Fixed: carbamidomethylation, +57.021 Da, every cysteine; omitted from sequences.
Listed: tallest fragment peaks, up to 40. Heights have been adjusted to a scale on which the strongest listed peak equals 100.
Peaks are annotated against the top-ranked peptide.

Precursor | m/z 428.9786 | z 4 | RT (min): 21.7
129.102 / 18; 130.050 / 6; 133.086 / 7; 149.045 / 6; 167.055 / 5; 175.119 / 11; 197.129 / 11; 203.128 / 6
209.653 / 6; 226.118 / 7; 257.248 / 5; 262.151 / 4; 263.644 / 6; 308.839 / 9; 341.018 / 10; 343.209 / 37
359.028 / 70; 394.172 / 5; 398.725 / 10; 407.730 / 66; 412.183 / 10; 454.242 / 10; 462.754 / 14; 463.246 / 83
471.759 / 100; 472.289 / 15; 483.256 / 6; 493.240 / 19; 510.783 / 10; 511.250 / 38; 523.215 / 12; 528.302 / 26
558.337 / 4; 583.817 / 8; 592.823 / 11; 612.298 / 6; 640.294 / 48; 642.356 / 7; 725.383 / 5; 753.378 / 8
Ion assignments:
175.119 y1
262.151 y2
472.289 y4
343.209 y6^2+
407.730 y7^2+
471.759 y8^2+
528.302 y9^2+
592.823 y10^2+
642.356 y11^2+
398.725 y7-18^2+
462.754 y8-18^2+
463.246 y8-17^2+
583.817 y10-18^2+
412.183 b4-18
511.250 b5-18
640.294 b6-18
753.378 b7-18
Putative peptide: EGDKVEIQEGRPLSR
Certainty: high
Modified residues: none
Chemical formula: C71H121N23O26
Explained intensity: 67%
Bonds covered: 9 of 14
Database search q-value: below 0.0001
Protein match: Small ribosomal subunit protein uS17 (rpsQ, Q0K628)
Protein positions: 62-76
Taxon: Cupriavidus necator
Order not fixed by the main ion series: E1-K4, G10-R11, P12-L13

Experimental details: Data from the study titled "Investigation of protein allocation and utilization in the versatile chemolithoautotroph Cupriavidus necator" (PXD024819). Source organism: Cupriavidus necator H16. Experimental condition: strain: H16 (DSM 428); genome: GCA_000009285.2; material: whole cells; setting: chemostat steady state; medium: minimal medium, ammonium limitation (fructose carbon source); dilution rate: 0.25 per hour. Digestion protease: trypsin. Fragmentation: HCD; instrument: Q Exactive HF.